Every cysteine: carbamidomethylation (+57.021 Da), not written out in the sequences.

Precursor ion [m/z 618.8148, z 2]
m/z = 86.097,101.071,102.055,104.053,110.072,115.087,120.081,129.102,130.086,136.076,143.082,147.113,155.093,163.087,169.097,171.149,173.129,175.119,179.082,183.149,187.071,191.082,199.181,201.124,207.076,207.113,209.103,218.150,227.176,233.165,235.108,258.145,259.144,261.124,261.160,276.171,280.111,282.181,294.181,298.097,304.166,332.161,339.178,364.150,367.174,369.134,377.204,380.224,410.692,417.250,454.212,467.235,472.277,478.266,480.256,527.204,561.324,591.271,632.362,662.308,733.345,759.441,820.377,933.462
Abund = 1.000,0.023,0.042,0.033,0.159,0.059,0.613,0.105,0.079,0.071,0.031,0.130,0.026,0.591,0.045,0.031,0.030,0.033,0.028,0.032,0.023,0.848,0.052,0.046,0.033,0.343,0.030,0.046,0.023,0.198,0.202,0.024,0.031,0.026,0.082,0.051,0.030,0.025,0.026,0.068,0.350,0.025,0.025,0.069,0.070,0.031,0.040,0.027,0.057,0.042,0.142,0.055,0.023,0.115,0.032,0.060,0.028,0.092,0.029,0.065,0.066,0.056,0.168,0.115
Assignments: y1+ +K 147.113, y2+ +F 294.181, y3+ +C 454.212, y4+ +H 591.271, y5+ +A 662.308, y6+ +A 733.345, y6++ 367.174, y7+ +S 820.377, y7++ 410.692, y8+ +L 933.462, y8++ 467.235, b1+ +(carb)-F 191.082, b2+ +I 304.166, b3+ +L 417.250, y1-H2O+ 129.102, y1-NH3+ 130.086, a1+ 163.087, a2+ 276.171, int(AA-CO) 115.087, int(AA) 143.082, int(LS-CO) 173.129, int(IL-CO) 199.181, int(LS) 201.124, int(AH) 209.103, int(IL) 227.176, int(HC) 298.097, int(AHC) 369.134, Imm-L/I 86.097, Imm-H 110.072, Imm-F 120.081
First choice: (carb)-FILSAAHCFK (0.90)
Mods: carbamylation on the N-terminus; Calculated mass: 1235.6121 Da; Intensity explained: 73%; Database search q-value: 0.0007; Order not shown by the fragments: none

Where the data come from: Digestion of the proteins employed trypsin. Instrument: Q Exactive (fragmentation by HCD).